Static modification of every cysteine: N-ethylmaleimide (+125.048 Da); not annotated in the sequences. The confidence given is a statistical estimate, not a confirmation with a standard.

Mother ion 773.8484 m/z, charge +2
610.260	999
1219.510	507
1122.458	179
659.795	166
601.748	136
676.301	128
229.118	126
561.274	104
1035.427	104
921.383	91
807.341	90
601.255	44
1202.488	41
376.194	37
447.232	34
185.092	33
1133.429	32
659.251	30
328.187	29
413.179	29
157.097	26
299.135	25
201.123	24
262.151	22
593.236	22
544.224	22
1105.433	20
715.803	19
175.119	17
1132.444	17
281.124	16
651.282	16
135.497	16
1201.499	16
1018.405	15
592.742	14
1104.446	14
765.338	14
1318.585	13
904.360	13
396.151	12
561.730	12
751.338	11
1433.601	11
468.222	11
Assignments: y1 +R = 175.119, y2 +S = 262.151, y3 +N = 376.194, y4 +A = 447.232, y5 +N = 561.274, y6 +D = 676.301, y7 +M = 807.341, y8 +N = 921.383, y9 +N = 1035.427, y10 +S = 1122.458, y10++ = 561.730, y11 +P = 1219.510, y11++ = 610.260, y12 +V = 1318.585, y12++ = 659.795, y13 +D = 1433.601, b2 +LD = 229.118, b3 +V = 328.187, y8-NH3 = 904.360, y9-NH3 = 1018.405, y10-H2O = 1104.446, y10-NH3 = 1105.433, y11-H2O = 1201.499, y11-NH3 = 1202.488, y11-H2O++ = 601.255, y11-NH3++ = 601.748, y12-NH3++ = 651.282, a2 = 201.123, prec-NH3++ = 765.338, int. PS-CO = 157.097, int. PS = 185.092, int. PSN-H2O = 281.124, int. PSN = 299.135, int. PSNN = 413.179
Interpretation: LDVPSNNMDNANSR (near certain)
Monoisotopic mass: 1545.6842 Da; Error: -1.2 ppm; Bond coverage: 13 of 13; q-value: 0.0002; Observed mass: 1545.682 Da; Residues the ladder does not order: none

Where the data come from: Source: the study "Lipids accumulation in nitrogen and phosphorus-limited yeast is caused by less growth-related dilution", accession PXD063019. The study's record names Yarrowia lipolytica and Rhodotorula toruloides. The sample: strain: IFO0880; material: cells; method: label-free data-dependent acquisition, Orbitrap Fusion Lumos. Cleaved with trypsin. Fragmentation mode: HCD.